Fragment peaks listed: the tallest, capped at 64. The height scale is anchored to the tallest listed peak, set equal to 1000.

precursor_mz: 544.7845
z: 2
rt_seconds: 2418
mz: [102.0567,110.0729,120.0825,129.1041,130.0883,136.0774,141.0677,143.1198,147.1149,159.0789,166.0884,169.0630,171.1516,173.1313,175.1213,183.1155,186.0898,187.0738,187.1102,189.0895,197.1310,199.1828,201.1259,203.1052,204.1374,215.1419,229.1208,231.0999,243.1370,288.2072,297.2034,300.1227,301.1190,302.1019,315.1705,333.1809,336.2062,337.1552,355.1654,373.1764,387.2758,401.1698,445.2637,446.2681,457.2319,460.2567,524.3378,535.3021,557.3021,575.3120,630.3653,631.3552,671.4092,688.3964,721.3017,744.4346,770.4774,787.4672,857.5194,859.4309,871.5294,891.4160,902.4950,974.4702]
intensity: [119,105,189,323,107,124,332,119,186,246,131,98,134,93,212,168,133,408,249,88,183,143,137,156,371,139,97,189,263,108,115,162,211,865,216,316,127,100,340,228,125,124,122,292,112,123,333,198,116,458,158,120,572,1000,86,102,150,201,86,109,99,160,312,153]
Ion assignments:
| m/z | ion |
|---|---|
| 147.11 | y1+ |
| 204.14 | y2+ |
| 333.18 | y3+ |
| 446.27 | y4+ |
| 575.31 | y5+ |
| 688.40 | y6+ |
| 787.47 | y7+ |
| 902.50 | y8+ |
| 187.07 | b2+ |
| 302.10 | b3+ |
| 401.17 | b4+ |
| 129.10 | y1-H2O+ |
| 130.09 | y1-NH3+ |
| 187.11 | y2-NH3+ |
| 315.17 | y3-H2O+ |
| 557.30 | y5-H2O+ |
| 169.06 | b2-H2O+ |
| 159.08 | a2+ |
| 373.18 | a4+ |
| 215.14 | internal IE-CO |
| 243.14 | internal IE |
| 457.23 | internal DVIE |
| 102.06 | immonium E |
Proposed peptides: {"AN(+0.98)DVIEIEGK": "firm"}
Modifications: deamidation on N2
Elemental formula: C46H77N11O19
Theoretical neutral mass: 1087.5397 Da
Error: +13.5 ppm
Share of listed intensity explained: 51%
Bonds covered: 8 of 9

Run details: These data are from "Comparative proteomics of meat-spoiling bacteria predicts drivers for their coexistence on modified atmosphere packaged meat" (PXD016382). Sample conditions: material: bacterial cells; medium: meat simulation medium; time: exponential growth phase. The enzyme used for digestion was trypsin. Mass spectrometer Q Exactive HF-X, fragmentation HCD.